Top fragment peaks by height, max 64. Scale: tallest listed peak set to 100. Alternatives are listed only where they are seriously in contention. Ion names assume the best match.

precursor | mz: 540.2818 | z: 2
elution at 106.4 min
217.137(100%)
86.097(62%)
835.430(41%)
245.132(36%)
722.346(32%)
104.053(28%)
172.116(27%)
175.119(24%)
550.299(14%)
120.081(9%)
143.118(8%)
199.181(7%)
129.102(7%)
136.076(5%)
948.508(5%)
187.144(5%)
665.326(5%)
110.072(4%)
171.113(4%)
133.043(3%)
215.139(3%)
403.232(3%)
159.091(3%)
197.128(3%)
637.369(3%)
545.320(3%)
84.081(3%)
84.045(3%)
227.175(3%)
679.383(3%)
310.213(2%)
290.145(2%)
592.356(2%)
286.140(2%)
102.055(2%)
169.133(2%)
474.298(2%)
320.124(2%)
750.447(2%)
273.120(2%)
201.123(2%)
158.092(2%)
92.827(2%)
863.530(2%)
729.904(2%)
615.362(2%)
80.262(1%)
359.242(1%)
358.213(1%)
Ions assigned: 175.12 (y1) | 290.15 (y2) | 403.23 (y3) | 550.30 (y4) | 665.33 (y5) | 722.35 (y6) | 835.43 (y7) | 948.51 (y8) | 245.13 (b2) | 358.21 (b3) | 158.09 (y1-NH3) | 273.12 (y2-NH3) | 217.14 (a2) | 143.12 (internal LG-CO) | 171.11 (internal LG) | 199.18 (internal LL-CO) | 227.18 (internal LL) | 286.14 (internal LGD) | 320.12 (internal GDF) | 86.10 (immonium L/I) | 104.05 (immonium M) | 120.08 (immonium F)
Proposed sequence: MLLGDFIDR (99%)
Modifications: none | Chemical formula: C48H78N12O14S | Theoretical neutral mass: 1078.5481 Da | Error: +0.9 ppm | Intensity explained: 80% | Backbone bonds with an ion: 8 of 8 | Protein's organism: Nematostella vectensis

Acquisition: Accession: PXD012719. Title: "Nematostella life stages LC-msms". The sample was sourced from Nematostella vectensis. The proteins underwent trypsin digestion. How were the spectra acquired? On Q Exactive, using HCD.